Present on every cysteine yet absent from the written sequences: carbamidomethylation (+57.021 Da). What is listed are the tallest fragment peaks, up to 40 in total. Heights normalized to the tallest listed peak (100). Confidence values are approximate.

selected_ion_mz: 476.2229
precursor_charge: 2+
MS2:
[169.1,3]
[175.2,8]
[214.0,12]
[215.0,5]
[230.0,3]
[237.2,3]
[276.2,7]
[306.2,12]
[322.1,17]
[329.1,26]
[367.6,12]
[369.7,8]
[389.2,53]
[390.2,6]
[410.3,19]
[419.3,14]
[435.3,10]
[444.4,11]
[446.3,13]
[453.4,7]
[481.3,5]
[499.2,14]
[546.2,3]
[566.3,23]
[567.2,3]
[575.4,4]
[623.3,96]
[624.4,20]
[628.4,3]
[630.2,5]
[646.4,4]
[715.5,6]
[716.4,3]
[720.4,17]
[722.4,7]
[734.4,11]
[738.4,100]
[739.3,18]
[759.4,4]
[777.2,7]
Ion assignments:
* 175.2 = y1
* 214.0 = b3
* 306.2 = y2
* 329.1 = b4
* 369.7 = y6^2
* 410.3 = y7-18^2
* 419.3 = y7^2
* 481.3 = b6-18
* 499.2 = b6
* 566.3 = y4
* 567.2 = y4 isotope
* 623.3 = y5
* 624.4 = y5 isotope
* 628.4 = b7-18
* 646.4 = b7
* 720.4 = y6-18
* 738.4 = y6
* 739.3 = y6 isotope
* 759.4 = b8-18
* 777.2 = b8
Peptide: GGVDGLM[Oxidation]MR (55%) / GGVDGLMM[Oxidation]R (45%)
These differ only in where the modification sits.
Protein's organism: Bacillus subtilis

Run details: Material from Bacillus subtilis subsp. subtilis str. 168 was analysed. The sample: strain: 168; material: cells; medium: LB; extract: anti-FLAG affinity pull-down, in-gel tryptic digest. Protease for the digest: trypsin. MS/MS acquired on Q Exactive Plus. Low-resolution MS/MS; allow 0.5 m/z on fragment masses.